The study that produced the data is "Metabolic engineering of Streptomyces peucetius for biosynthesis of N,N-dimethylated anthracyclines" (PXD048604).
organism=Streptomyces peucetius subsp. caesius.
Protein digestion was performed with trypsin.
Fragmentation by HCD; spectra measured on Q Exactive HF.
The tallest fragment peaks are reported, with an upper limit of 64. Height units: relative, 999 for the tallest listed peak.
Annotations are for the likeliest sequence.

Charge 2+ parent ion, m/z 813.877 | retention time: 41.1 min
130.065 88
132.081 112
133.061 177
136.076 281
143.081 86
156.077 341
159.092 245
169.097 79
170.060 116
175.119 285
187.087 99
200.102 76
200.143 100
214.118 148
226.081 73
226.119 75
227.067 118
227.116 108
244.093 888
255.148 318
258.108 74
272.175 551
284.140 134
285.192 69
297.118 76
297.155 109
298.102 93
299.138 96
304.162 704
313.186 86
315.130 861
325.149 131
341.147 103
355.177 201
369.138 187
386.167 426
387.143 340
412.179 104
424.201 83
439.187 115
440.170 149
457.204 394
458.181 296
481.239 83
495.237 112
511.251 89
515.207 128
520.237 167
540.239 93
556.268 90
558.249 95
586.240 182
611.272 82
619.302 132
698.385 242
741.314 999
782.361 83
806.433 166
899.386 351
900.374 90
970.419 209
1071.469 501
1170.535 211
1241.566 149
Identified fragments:
  156.077 y(1) +H
  227.116 y(2) +A
  387.143 y(3) +C(cam)
  458.181 y(4) +A
  741.314 y(6) +PW
  899.386 y(8) +SA
  970.419 y(9) +A
  1071.469 y(10) +T
  1170.535 y(11) +V
  1241.566 y(12) +A
  244.093 b(2) +DQ
  315.130 b(3) +A
  386.167 b(4) +A
  457.204 b(5) +A
  556.268 b(6) +V
  440.170 y(4)-H2O
  226.081 b(2)-H2O
  227.067 b(2)-NH3
  297.118 b(3)-H2O
  298.102 b(3)-NH3
  369.138 b(4)-NH3
  143.081 int AA
  169.097 int AP
  200.102 int QA
  214.118 int AAA
  284.140 int PW
  313.186 int AAAV
  355.177 int APW
  515.207 int PWAC(cam)
  586.240 int PWAC(cam)A
  159.092 immonium W
Best candidate: DQAAAVTASAPWAC(cam)AH, fairly confident
PTMs: carbamidomethylation on C14 | Elemental formula: C69H103N21O23S | Backbone bonds with an ion: 12 of 15 | Taxon: Streptomyces peucetius